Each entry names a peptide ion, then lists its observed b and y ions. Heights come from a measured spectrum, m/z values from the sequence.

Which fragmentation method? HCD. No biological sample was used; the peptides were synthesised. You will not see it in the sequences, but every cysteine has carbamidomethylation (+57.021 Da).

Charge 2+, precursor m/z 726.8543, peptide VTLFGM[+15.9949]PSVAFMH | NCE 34
156.077 <100> (y1)
201.123 <59> (b2)
287.117 <15> (y2)
314.207 <4> (b3)
394.692 <3> (y7²⁺)
434.186 <13> (y3)
468.209 <7> (y8²⁺)
505.223 <12> (y4)
604.291 <5> (y5)
665.333 <3> (b6)
788.376 <35> (y7)
992.433 <12> (y9)
1139.501 <7> (y10)

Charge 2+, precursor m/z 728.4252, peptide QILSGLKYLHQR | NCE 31
175.119 <28> (y1)
242.150 <62> (b2)
303.178 <24> (y2)
355.234 <19> (b3)
422.743 <6> (y6²⁺)
440.236 <35> (y3)
442.266 <4> (b4)
479.285 <3> (y7²⁺)
499.287 <10> (b5)
507.796 <12> (y8²⁺)
551.312 <33> (y9²⁺)
553.320 <34> (y4)
607.854 <77> (y10²⁺)
612.372 <6> (b6)
641.369 <3> (b11²⁺)
664.396 <18> (y11²⁺)
716.384 <78> (y5)
740.466 <2> (b7)
844.479 <59> (y6)
903.530 <4> (b8)
957.563 <15> (y7)
1014.584 <50> (y8)
1016.614 <2> (b9)
1101.616 <96> (y9)
1153.673 <5> (b10)
1214.700 <100> (y10)
1281.731 <3> (b11)

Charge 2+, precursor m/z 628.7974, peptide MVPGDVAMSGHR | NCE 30
175.119 <4> (y1)
231.116 <6> (b2)
436.706 <2> (y8²⁺)
456.231 <7> (y4)
465.217 <2> (y9²⁺)
513.743 <100> (y10²⁺)
563.277 <2> (y11²⁺)
587.272 <10> (y5)
658.309 <20> (y6)
757.377 <7> (y7)
872.404 <5> (y8)
929.426 <9> (y9)
1026.479 <31> (y10)

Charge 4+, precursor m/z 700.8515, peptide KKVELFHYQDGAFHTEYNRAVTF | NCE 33
129.102 <100> (b2²⁺)
166.086 <30> (y1)
257.197 <13> (b2)
267.134 <23> (y2)
356.266 <5> (b3)
441.763 <14> (b7²⁺)
485.308 <3> (b4)
523.295 <7> (b8²⁺)
567.623 <2> (b14³⁺)
587.324 <5> (b9²⁺)
593.341 <4> (y5)
601.306 <5> (b15³⁺)
619.302 <14> (y10²⁺)
644.320 <3> (b16³⁺)
644.838 <6> (b10²⁺)
673.349 <5> (b11²⁺)
685.982 <6> (y17³⁺)
692.836 <6> (y11²⁺)
707.383 <11> (y6)
708.867 <14> (b12²⁺)
735.005 <3> (y18³⁺)
745.461 <7> (b6)
756.865 <11> (y13²⁺)
772.699 <3> (y19³⁺)
782.401 <14> (b13²⁺)
788.722 <2> (b19³⁺)
812.401 <2> (b20³⁺)
814.379 <12> (y14²⁺)
815.713 <6> (y20³⁺)
848.736 <11> (y21³⁺)
870.447 <26> (y7)
878.408 <6> (y15²⁺)
882.520 <8> (b7)
891.435 <9> (y22³⁺)
959.940 <11> (y16²⁺)
999.489 <22> (y8)
1028.469 <6> (y17²⁺)
1045.583 <2> (b8)
1100.537 <32> (y9)
1102.003 <2> (y18²⁺)
1237.596 <5> (y10)

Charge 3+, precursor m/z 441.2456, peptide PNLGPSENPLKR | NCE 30
175.119 <26> (y1)
212.103 <64> (b2)
257.179 <25> (y4²⁺)
303.214 <11> (y2)
314.200 <11> (y5²⁺)
325.187 <14> (b3)
378.722 <4> (y6²⁺)
382.208 <16> (b4)
416.298 <9> (y3)
422.238 <7> (y7²⁺)
470.764 <69> (y8²⁺)
499.275 <100> (y9²⁺)
513.351 <73> (y4)
555.817 <34> (y10²⁺)
566.293 <8> (b6)
612.838 <22> (y11²⁺)
627.394 <26> (y5)
695.336 <7> (b7)
756.436 <12> (y6)
809.379 <4> (b8)
843.468 <16> (y7)
940.521 <12> (y8)
997.543 <16> (y9)

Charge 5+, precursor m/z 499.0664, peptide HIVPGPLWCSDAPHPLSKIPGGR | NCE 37
175.119 <11> (y1)
193.611 <21> (y4²⁺)
232.140 <2> (y2)
251.150 <42> (b2)
289.162 <13> (y3)
301.176 <2> (b6²⁺)
350.219 <41> (b3)
386.215 <91> (y4)
462.785 <14> (y9²⁺)
499.299 <42> (y5)
504.293 <100> (b5)
531.314 <9> (y10²⁺)
579.841 <4> (y11²⁺)
615.359 <8> (y12²⁺)
627.394 <5> (y6)
672.873 <4> (y13²⁺)
714.426 <38> (y7)
714.430 <38> (b7)
716.389 <13> (y14²⁺)
796.404 <11> (y15²⁺)
827.510 <6> (y8)
924.562 <44> (y9)
1061.621 <4> (y10)
1158.674 <2> (y11)

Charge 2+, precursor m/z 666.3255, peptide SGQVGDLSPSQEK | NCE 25
145.061 <5> (b2)
147.113 <2> (y1)
273.119 <54> (b3)
276.155 <2> (y2)
372.188 <23> (b4)
404.214 <2> (y3)
429.209 <4> (b5)
491.246 <2> (y4)
530.269 <2> (y10²⁺)
544.236 <6> (b6)
588.299 <35> (y5)
594.299 <9> (y11²⁺)
622.810 <2> (y12²⁺)
657.320 <20> (b7)
675.331 <36> (y6)
744.352 <8> (b8)
788.415 <17> (y7)
903.442 <15> (y8)
928.437 <1> (b10)
960.463 <100> (y9)
1056.496 <1> (b11)
1059.532 <39> (y10)
1185.538 <1> (b12)

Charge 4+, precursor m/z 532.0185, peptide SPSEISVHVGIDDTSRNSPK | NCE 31
147.113 <8> (y1)
185.092 <32> (b2)
244.166 <7> (y2)
272.124 <4> (b3)
395.214 <29> (y7²⁺)
401.167 <5> (b4)
419.209 <13> (b8²⁺)
430.221 <2> (y12³⁺)
452.728 <14> (y8²⁺)
468.743 <2> (b9²⁺)
475.908 <22> (y13³⁺)
497.254 <5> (b10²⁺)
508.930 <6> (y14³⁺)
514.251 <8> (b5)
537.941 <19> (y15³⁺)
566.783 <6> (y10²⁺)
575.636 <35> (y16³⁺)
595.294 <57> (y11²⁺)
598.959 <3> (b17³⁺)
611.309 <2> (b12²⁺)
618.650 <17> (y17³⁺)
644.828 <42> (y12²⁺)
647.661 <100> (y18³⁺)
680.012 <10> (y19³⁺)
688.374 <3> (y6)
713.358 <33> (y13²⁺)
762.892 <9> (y14²⁺)
806.408 <31> (y15²⁺)
837.410 <3> (b8)
862.950 <14> (y16²⁺)
1189.581 <4> (y11)

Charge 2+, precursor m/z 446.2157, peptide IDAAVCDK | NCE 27
147.113 <2> (y1)
229.118 <59> (b2)
261.123 <1> (y4²⁺)
262.140 <7> (y2)
296.642 <1> (y5²⁺)
300.155 <14> (b3)
332.160 <1> (y6²⁺)
371.193 <3> (b4)
389.674 <1> (y7²⁺)
422.170 <32> (y3)
470.261 <1> (b5)
521.239 <32> (y4)
592.276 <30> (y5)
663.313 <100> (y6)
778.340 <94> (y7)

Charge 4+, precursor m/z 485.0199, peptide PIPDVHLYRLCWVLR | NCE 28
175.119 <1> (y1)
211.144 <11> (b2)
288.203 <1> (y2)
330.179 <1> (b6²⁺)
367.194 <1> (y5²⁺)
387.271 <1> (y3)
423.224 <3> (b4)
472.596 <6> (y10³⁺)
501.787 <1> (y7²⁺)
505.619 <20> (y11³⁺)
522.292 <1> (b5)
543.961 <2> (y12³⁺)
546.303 <1> (b9²⁺)
573.351 <1> (y4)
576.312 <100> (y13³⁺)
583.319 <8> (y8²⁺)
614.007 <4> (y14³⁺)
639.861 <16> (y9²⁺)
708.390 <7> (y10²⁺)
733.381 <1> (y5)
757.924 <4> (y11²⁺)
775.900 <1> (b12²⁺)
815.438 <5> (y12²⁺)
846.465 <1> (y6)
863.964 <1> (y13²⁺)

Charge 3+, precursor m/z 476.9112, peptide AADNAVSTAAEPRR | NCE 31
143.081 <24> (b2)
175.119 <18> (y1)
214.640 <5> (y3²⁺)
258.108 <5> (b3)
372.151 <4> (b4)
400.722 <8> (y7²⁺)
428.273 <13> (y3)
443.188 <4> (b5)
444.238 <59> (y8²⁺)
493.773 <81> (y9²⁺)
529.291 <42> (y10²⁺)
586.313 <54> (y11²⁺)
643.826 <100> (y12²⁺)
679.345 <19> (y13²⁺)
887.469 <6> (y8)

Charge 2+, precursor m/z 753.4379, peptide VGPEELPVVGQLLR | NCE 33
157.097 <1> (b2)
175.119 <4> (y1)
254.150 <1> (b3)
288.203 <1> (y2)
383.193 <3> (b4)
401.287 <1> (y3)
441.282 <1> (y8²⁺)
497.824 <1> (y9²⁺)
512.235 <5> (b5)
529.346 <1> (y4)
586.367 <10> (y5)
625.319 <6> (b6)
675.393 <6> (y12²⁺)
685.436 <6> (y6)
703.904 <1> (y13²⁺)
722.372 <1> (b7)
784.504 <3> (y7)
881.557 <100> (y8)
920.509 <1> (b9)
994.641 <14> (y9)
1123.683 <7> (y10)
1252.726 <2> (y11)
1349.779 <1> (y12)
1406.800 <1> (y13)

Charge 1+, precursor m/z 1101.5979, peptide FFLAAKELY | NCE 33
182.081 <4> (y1)
295.144 <86> (b2)
408.228 <79> (b3)
479.265 <46> (b4)
550.302 <29> (b5)
552.303 <44> (y4)
623.340 <18> (y5)
678.397 <12> (b6)
694.377 <10> (y6)
807.440 <100> (b7)
920.524 <32> (b8)

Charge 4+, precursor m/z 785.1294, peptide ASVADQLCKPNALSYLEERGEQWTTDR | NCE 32
159.076 <19> (b2)
175.119 <37> (y1)
258.145 <32> (b3)
329.182 <11> (b4)
444.209 <5> (b5)
492.241 <4> (y4)
574.776 <6> (y9²⁺)
592.790 <2> (b11²⁺)
639.297 <18> (y10²⁺)
685.352 <7> (b7)
703.818 <9> (y11²⁺)
722.347 <7> (y18³⁺)
728.367 <3> (b14²⁺)
760.360 <16> (y12²⁺)
765.045 <13> (y19³⁺)
806.379 <6> (y6)
818.389 <15> (y20³⁺)
841.892 <18> (y13²⁺)
856.083 <14> (y21³⁺)
885.408 <54> (y14²⁺)
898.770 <9> (y22³⁺)
937.112 <33> (y23³⁺)
941.950 <11> (y15²⁺)
960.791 <48> (y24³⁺)
973.477 <3> (b9)
977.469 <11> (y16²⁺)
993.814 <7> (y25³⁺)
1022.824 <5> (y26³⁺)
1034.490 <12> (y17²⁺)
1083.016 <100> (y18²⁺)
1147.064 <14> (y19²⁺)
1148.544 <3> (y9)
1227.079 <15> (y20²⁺)
1283.621 <5> (y21²⁺)